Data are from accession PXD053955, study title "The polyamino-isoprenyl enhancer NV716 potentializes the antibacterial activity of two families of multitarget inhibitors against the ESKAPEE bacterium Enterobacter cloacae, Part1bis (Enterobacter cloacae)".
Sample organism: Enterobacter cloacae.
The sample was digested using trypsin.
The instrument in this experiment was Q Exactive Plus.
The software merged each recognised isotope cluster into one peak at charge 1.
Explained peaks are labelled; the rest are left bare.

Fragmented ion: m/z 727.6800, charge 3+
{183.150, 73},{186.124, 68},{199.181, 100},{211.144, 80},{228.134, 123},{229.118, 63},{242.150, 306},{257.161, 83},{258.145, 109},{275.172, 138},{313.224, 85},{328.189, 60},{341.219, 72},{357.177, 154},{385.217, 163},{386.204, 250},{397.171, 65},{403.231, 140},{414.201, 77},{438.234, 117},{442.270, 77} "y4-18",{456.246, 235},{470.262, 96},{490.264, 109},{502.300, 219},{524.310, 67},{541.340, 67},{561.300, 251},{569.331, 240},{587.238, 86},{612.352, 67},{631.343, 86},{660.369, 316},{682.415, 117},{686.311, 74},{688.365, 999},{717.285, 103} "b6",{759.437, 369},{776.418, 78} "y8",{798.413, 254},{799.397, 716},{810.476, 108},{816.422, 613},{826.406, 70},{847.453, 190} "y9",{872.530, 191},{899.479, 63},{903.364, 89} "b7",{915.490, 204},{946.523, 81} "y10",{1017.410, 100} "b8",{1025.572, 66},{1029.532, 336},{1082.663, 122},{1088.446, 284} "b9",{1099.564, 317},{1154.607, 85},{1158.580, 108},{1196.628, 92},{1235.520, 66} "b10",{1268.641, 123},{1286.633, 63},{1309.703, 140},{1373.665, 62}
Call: HYSAEEWNAFVASASADVVK
Chance of being right: 90%
Mass error: +0.3 ppm
Matched intensity: 10%
Backbone bonds with an ion: 7 of 19
Protein match: GMP reductase (guaC, A0A7H8U9W1)